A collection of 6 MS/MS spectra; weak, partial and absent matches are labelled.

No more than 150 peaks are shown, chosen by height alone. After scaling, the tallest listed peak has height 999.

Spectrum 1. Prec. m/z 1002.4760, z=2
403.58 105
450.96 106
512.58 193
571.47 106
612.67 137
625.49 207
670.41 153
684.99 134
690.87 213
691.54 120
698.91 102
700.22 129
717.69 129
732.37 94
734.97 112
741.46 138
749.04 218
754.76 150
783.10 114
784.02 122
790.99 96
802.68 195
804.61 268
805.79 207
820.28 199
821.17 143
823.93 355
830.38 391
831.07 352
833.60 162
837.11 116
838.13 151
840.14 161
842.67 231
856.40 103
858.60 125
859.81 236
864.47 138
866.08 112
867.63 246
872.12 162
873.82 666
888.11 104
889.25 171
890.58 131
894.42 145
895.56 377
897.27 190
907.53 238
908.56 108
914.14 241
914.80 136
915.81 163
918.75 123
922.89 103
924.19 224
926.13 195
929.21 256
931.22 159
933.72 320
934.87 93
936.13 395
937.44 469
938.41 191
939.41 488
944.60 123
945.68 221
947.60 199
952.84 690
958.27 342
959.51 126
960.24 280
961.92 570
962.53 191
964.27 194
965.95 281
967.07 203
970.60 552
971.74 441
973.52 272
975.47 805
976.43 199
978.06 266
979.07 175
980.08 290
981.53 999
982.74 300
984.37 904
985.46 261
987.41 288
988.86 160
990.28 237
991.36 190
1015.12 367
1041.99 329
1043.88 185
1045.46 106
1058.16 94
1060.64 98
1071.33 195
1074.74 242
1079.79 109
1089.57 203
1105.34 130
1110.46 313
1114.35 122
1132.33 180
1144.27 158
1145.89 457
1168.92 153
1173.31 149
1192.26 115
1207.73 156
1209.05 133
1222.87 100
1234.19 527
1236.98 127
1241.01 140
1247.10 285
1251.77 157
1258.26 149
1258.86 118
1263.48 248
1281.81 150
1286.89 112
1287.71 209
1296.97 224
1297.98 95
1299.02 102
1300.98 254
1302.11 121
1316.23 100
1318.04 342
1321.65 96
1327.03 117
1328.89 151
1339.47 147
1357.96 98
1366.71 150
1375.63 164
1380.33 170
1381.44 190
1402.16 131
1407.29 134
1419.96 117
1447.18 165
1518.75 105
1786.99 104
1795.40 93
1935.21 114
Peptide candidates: no peptide assigned

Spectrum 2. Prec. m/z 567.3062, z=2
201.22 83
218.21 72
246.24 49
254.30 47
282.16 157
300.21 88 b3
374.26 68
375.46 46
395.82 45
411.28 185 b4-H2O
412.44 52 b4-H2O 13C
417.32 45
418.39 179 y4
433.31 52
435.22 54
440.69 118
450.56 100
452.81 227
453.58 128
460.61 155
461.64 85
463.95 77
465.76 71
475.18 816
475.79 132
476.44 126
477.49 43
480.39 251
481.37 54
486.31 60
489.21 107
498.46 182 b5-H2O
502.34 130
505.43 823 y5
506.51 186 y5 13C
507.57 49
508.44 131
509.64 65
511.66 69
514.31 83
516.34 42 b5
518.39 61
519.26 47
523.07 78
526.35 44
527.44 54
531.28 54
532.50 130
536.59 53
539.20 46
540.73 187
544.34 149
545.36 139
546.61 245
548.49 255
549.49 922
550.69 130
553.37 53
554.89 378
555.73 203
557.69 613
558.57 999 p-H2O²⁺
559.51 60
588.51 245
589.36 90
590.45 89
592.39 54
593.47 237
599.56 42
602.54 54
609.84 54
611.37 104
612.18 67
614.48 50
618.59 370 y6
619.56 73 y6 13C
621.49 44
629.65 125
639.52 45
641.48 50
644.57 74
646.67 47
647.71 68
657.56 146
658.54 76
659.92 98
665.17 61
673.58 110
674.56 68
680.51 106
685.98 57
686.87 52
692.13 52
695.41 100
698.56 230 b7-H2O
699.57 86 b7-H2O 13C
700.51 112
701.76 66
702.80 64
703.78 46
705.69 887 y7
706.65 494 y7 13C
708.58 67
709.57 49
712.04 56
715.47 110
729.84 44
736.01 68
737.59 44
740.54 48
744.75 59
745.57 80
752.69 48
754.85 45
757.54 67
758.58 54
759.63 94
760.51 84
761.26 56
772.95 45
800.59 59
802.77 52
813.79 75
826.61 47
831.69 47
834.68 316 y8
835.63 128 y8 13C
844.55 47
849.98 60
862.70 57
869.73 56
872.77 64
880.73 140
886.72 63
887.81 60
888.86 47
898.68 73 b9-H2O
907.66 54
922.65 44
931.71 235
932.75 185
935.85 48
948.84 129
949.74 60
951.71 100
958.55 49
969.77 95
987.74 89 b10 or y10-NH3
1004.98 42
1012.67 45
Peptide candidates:
1. EGLESLSSLAK 0.98
Theoretical neutral mass: 1132.5976 Da; Precursor mass error: +0.2 ppm; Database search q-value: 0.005; Order not shown by the fragments: E1-L3, S8-K11

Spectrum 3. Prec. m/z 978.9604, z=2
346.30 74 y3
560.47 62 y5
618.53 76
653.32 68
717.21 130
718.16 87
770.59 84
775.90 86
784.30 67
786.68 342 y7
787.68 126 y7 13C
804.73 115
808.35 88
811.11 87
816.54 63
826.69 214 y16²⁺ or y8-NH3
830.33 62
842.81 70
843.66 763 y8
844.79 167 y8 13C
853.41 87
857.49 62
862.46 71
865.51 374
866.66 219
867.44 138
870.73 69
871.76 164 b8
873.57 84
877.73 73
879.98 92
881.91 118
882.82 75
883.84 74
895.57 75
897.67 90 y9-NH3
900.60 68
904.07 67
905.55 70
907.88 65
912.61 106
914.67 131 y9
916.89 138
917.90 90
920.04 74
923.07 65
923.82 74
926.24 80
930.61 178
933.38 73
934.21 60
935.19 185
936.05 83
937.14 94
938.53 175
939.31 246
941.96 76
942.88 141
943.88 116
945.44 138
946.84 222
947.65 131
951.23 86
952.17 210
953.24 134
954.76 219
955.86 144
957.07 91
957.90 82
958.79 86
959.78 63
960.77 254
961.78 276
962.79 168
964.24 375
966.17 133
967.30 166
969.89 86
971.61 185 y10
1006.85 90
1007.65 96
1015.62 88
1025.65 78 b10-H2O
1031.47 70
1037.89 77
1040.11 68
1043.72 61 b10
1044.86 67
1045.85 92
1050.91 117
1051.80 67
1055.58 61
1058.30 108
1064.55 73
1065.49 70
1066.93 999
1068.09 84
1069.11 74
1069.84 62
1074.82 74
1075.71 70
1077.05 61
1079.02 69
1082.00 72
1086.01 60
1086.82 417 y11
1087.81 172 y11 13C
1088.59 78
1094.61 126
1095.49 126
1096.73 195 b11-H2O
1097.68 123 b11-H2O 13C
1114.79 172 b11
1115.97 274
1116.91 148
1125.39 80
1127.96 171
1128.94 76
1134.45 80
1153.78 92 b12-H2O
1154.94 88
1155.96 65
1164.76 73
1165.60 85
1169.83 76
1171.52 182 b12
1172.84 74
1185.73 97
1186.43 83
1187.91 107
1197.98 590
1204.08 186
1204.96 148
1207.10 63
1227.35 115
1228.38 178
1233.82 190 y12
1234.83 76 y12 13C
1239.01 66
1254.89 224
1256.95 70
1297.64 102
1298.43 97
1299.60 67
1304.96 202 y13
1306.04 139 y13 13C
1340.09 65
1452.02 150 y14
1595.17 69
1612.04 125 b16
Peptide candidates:
1. SFASLM(ox)AFDGAGPETINGR 0.60
2. SFASLMSFDGAGPETINGR 0.35

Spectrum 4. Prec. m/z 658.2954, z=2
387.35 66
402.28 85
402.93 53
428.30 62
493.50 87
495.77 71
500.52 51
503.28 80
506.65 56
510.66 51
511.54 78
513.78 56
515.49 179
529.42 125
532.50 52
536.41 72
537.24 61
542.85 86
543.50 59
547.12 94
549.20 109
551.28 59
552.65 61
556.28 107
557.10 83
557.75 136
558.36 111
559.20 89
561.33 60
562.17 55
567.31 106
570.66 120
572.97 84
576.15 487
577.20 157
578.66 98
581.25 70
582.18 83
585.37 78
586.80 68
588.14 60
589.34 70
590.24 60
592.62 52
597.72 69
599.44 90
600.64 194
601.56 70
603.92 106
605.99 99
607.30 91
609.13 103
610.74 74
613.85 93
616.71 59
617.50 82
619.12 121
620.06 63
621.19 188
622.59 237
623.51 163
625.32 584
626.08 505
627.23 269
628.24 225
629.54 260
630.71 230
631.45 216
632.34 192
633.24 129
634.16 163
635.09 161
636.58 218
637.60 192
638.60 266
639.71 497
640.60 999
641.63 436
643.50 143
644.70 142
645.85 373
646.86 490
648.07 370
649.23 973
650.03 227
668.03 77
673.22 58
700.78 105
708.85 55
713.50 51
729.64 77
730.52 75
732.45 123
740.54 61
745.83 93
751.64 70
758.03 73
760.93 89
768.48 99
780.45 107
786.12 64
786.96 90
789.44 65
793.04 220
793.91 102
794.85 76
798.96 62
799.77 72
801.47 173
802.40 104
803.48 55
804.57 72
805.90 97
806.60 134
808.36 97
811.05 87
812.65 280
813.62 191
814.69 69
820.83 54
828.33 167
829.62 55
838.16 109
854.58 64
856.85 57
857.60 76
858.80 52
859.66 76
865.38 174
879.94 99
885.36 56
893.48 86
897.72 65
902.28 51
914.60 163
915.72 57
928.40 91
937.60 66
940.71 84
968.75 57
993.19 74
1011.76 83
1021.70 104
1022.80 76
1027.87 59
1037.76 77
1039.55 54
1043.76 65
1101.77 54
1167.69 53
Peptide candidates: not identified

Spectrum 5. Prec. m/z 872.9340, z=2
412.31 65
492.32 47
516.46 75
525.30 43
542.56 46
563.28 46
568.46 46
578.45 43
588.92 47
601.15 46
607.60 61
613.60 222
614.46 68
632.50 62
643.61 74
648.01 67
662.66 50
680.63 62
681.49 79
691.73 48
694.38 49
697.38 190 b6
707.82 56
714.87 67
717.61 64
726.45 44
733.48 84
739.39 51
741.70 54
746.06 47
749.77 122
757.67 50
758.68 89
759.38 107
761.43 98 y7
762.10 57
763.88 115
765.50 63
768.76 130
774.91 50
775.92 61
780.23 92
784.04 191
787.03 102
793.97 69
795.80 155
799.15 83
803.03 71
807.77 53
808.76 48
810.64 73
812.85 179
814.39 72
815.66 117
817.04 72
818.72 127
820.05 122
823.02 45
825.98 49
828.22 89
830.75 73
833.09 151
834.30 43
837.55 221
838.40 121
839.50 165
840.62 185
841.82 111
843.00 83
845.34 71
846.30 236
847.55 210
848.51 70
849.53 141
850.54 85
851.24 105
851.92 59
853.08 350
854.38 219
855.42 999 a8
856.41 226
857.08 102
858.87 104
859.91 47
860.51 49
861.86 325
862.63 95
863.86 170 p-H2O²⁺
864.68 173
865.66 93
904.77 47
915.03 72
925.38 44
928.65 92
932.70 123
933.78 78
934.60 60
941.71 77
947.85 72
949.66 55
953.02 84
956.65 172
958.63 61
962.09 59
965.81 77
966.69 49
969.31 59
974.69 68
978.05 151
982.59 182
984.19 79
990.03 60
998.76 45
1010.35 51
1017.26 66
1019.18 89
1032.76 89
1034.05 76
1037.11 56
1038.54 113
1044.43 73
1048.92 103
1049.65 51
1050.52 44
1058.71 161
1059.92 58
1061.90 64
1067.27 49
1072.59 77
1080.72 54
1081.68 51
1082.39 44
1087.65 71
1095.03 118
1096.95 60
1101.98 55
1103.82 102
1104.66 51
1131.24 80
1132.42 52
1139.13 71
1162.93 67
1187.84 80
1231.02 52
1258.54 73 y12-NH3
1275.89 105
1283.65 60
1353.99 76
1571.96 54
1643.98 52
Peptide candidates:
1. LDQLNLDATEADAVEK 0.70
2. none of these 0.30

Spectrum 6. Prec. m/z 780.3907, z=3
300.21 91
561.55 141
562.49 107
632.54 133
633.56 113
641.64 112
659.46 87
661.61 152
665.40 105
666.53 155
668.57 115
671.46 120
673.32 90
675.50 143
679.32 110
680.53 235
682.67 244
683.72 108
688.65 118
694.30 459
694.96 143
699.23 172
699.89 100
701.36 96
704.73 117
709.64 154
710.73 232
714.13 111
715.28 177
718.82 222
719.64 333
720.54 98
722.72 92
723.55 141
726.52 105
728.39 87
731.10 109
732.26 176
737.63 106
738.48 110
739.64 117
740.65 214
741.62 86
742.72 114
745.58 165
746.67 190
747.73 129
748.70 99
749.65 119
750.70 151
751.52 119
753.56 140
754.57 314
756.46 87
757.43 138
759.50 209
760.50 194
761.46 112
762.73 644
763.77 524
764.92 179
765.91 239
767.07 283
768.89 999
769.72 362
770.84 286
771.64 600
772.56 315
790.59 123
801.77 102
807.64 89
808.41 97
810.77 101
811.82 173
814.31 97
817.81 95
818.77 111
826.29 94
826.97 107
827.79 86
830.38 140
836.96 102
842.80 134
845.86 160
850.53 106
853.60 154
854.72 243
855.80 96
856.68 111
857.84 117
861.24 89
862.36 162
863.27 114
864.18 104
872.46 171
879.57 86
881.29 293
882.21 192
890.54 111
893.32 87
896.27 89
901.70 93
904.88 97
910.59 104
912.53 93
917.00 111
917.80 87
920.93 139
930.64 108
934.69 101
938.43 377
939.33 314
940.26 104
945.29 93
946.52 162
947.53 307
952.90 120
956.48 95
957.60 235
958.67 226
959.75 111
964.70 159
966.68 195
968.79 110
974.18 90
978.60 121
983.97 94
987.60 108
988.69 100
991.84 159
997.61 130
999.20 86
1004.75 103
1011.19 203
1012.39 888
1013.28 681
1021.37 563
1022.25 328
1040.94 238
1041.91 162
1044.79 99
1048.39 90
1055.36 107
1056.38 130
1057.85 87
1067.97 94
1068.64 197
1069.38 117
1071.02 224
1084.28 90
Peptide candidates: no reliable match

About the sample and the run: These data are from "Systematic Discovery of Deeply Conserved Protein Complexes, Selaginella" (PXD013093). The analysed material came from Selaginella moellendorffii. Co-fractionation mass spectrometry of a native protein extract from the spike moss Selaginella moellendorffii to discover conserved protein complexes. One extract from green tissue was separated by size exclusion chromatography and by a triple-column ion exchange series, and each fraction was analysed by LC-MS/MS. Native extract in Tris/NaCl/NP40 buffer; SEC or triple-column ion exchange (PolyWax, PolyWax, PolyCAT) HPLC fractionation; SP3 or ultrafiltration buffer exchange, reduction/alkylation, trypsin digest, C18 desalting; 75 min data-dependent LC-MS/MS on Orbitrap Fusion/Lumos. Digest: trypsin. Instrument for these spectra: Orbitrap Fusion Lumos. Fragment masses are of low resolution, good to about 0.5 m/z.